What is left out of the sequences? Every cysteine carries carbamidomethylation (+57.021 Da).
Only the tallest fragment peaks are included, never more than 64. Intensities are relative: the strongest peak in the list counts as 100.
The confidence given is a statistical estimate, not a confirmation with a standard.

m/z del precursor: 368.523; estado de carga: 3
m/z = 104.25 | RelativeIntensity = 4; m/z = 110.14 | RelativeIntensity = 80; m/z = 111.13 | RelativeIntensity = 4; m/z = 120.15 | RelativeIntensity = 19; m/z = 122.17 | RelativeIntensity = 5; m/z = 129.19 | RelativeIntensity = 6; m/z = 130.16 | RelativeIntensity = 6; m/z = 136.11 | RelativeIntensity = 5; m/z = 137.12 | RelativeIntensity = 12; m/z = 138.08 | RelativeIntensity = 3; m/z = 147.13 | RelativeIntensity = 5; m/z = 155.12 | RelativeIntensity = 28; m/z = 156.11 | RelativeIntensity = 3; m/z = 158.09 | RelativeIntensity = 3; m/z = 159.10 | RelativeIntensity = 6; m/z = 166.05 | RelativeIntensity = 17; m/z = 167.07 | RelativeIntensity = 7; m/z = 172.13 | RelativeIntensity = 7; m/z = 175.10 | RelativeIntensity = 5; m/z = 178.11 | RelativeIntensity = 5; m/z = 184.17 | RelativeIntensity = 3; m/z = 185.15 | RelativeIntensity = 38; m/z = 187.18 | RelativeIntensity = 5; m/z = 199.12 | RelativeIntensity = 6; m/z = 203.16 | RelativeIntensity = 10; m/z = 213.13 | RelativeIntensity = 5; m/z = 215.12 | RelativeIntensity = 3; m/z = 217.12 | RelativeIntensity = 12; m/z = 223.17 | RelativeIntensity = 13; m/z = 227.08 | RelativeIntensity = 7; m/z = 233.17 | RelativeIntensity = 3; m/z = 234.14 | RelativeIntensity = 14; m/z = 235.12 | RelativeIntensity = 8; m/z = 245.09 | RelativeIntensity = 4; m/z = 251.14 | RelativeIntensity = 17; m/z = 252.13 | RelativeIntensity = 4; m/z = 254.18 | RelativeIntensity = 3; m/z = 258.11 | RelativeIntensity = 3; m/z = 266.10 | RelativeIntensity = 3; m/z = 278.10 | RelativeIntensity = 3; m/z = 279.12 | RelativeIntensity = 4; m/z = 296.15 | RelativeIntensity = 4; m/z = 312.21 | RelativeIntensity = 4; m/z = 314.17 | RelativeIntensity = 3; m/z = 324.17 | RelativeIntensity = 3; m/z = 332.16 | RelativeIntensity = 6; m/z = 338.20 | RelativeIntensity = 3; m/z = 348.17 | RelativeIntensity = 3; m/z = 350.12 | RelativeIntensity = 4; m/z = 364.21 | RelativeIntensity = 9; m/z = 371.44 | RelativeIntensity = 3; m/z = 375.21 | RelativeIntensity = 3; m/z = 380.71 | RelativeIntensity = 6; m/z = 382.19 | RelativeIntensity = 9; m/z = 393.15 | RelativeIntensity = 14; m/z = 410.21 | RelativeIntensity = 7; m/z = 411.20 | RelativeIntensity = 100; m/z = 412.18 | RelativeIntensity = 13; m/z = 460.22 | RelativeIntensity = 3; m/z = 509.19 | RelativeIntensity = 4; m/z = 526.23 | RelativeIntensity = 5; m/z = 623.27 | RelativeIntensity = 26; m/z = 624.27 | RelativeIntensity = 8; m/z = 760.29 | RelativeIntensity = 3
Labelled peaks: 185.15 [y1+] | 314.17 [y2+] | 411.20 [y3+] | 526.23 [y4+] | 623.27 [y5+] | 312.21 [y5++] | 760.29 [y6+] | 380.71 [y6++] | 296.15 [y2-H2O+] | 393.15 [y3-H2O+] | 213.13 [b2-H2O+] | 203.16 [a2+] | 110.14 [imm H] | 412.18 [y3+ 13C] | 624.27 [y5+ 13C]
Peptide call: VMIHPDPER[Label:13C(6)15N(4)] (confidence 0.99)
Modifications: a heavy SILAC label on R9; Formula: C41[13C]6H76N10[15N]4O14S; Explained intensity: 50%; Source protein: Wee1-like protein kinase (WEE1, P30291); Protein positions: 548-556; Taxon: Homo sapiens; Observed mass: 1102.547 Da; Order not fixed by the main ion series: V1-I3

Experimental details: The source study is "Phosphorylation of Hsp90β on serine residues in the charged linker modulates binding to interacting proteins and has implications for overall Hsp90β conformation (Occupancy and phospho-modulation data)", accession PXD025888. Organism of origin: Homo sapiens. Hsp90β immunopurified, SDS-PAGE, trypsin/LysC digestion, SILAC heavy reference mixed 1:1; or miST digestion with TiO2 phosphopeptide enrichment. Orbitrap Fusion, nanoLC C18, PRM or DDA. For these measurements the instrument was Orbitrap Fusion. Fragment tolerance: 0.5 m/z.